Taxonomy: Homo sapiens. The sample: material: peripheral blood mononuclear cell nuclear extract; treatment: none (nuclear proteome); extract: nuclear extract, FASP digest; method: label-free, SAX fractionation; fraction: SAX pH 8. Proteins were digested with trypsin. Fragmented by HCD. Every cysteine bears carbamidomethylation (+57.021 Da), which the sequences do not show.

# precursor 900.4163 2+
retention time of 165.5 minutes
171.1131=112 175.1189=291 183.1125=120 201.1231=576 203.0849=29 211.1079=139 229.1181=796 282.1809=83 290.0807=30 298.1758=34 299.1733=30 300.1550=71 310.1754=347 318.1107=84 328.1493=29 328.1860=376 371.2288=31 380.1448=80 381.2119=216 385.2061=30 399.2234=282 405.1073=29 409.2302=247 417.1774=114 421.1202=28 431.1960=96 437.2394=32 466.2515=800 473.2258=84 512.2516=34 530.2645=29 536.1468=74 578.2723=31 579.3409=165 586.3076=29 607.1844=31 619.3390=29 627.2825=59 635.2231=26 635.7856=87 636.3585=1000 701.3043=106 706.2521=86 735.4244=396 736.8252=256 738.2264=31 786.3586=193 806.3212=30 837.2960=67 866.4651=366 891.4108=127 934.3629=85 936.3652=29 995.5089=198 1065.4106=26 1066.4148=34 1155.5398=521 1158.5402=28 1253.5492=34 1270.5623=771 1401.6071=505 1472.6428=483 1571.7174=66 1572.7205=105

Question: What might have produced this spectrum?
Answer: EVVAMDCEMVGLGPHR (99%)

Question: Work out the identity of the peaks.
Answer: 171.1131 [VA internal]; 175.1189 [y1]; 201.1231 [a2]; 203.0849 [AM internal]; 211.1079 [b2-H2O]; 229.1181 [b2]; 290.0807 [CE internal]; 310.1754 [b3-H2O]; 318.1107 [AMD internal]; 328.1860 [b3]; 371.2288 [a4]; 381.2119 [b4-H2O]; 399.2234 [b4]; 405.1073 [DCE internal]; 409.2302 [y3]; 417.1774 [VAMD internal]; 421.1202 [CEM internal]; 466.2515 [y4]; 512.2516 [b5-H2O]; 530.2645 [b5]; 536.1468 [MDCE internal]; 578.2723 [y10^2]; 579.3409 [y5]; 627.2825 [b6-H2O]; 635.7856 [y11^2]; 636.3585 [y6]; 701.3043 [y12^2]; 735.4244 [y7]; 736.8252 [y13^2]; 786.3586 [y14^2]; 866.4651 [y8]; 891.4108 [p-H2O^2]; 934.3629 [b8]; 995.5089 [y9]; 1065.4106 [b9]; 1066.4148 [b9 13C]; 1155.5398 [y10]; 1253.5492 [y11-NH3]; 1270.5623 [y11]; 1401.6071 [y12]; 1472.6428 [y13]; 1571.7174 [y14]; 1572.7205 [y14 13C]

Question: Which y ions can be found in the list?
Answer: y1, y3, y4, y5, y6, y7, y8, y9, y10, y11, y12, y13 and y14.

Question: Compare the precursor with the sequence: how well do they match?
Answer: The mass error is +0.9 ppm, as the calculated m/z is 900.4155.